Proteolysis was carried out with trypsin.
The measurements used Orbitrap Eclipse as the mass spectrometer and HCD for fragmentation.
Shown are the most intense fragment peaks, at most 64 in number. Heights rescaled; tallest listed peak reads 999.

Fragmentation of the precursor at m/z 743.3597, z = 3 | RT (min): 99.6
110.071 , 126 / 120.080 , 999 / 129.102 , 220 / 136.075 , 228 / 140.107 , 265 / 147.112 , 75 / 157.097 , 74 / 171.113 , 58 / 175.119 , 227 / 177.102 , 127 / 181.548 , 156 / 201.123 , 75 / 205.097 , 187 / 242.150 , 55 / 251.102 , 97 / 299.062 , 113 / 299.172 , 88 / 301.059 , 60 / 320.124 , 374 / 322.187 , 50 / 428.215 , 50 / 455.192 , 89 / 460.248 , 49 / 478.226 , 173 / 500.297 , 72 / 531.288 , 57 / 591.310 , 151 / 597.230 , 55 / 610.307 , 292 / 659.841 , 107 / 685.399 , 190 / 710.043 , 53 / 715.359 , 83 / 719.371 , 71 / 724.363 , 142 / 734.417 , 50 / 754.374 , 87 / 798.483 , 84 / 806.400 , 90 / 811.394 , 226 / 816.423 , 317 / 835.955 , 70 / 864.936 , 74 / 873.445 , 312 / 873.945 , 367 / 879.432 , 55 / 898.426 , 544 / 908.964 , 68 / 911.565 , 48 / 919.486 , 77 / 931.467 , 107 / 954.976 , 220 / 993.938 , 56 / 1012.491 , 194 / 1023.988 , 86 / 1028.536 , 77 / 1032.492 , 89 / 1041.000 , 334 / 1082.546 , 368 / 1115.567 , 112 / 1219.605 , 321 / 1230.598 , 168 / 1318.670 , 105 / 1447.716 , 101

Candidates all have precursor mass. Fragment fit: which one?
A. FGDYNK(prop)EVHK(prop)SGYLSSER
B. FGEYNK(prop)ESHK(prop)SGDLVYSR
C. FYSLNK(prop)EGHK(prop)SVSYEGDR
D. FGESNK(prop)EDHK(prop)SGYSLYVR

Answer A: FGDYNK(prop)EVHK(prop)SGYLSSER. Totals of matched b and y ions: 21 for A, 4 for B, 2 for C and 4 for D.

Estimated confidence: highly likely, 90%
Assigned peaks:
y1: 175.119
y4: 478.226
y5: 591.310
y6: 754.374
y7: 811.394
y8: 898.426
y9: 1082.546
y10: 1219.605
y10++: 610.307
y11: 1318.670
y11++: 659.841
y12: 1447.716
y12++: 724.363
y13++: 816.423
y14++: 873.445
y15++: 954.976
y16++: 1012.491
y17++: 1041.000
b2: 205.097
b3: 320.124
b5: 597.230
y12-H2O++: 715.359
y14-NH3++: 864.936
y17-NH3++: 1032.492
a2: 177.102
LS internal: 201.123
NK(prop) internal: 299.172
HK(prop) internal: 322.187
NK(prop)E internal: 428.215
imm H: 110.071
imm F: 120.080
imm Y: 136.075
y14++ iso1: 873.945